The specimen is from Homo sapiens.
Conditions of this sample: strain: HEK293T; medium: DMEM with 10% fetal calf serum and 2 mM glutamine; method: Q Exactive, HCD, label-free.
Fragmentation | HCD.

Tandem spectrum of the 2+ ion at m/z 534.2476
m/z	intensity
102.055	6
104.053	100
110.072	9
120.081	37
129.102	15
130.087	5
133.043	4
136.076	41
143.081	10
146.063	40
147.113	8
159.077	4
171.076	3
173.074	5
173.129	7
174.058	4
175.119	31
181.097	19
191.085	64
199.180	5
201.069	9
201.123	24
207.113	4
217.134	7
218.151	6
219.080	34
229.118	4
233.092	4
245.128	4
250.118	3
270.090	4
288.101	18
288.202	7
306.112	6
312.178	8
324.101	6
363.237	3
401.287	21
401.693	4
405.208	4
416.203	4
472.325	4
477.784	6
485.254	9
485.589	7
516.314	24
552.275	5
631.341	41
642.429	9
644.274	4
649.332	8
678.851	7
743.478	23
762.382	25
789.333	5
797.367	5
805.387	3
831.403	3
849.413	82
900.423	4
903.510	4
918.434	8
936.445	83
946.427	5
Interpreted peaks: 104.053 (immonium M), 936.445 (y8), 849.413 (y7), 191.085 (a2), 631.341 (y5), 219.080 (b2), 175.119 (y1), 762.382 (y6), 516.314 (y4), 201.123 (int. DL-CO), 401.287 (y3), 288.101 (b3-H2O), 201.069 (b2-H2O), 918.434 (y8-H2O), 288.202 (y2), 306.112 (b3), 229.118 (int. DL), 416.203 (y7-H2O++), 831.403 (y7-H2O)
Proposed sequence: MSSMDDLIR, very high, 99%
Chemical formula: C42H74N12O16S2
Theoretical neutral mass: 1066.4787 Da
Mass error: +1.8 ppm
Bonds covered: 8 of 8
Protein: Egl nine homolog 1 (EGLN1, Q9GZT9)
Residues: 273-281
Species: Homo sapiens
Order taken from the database: none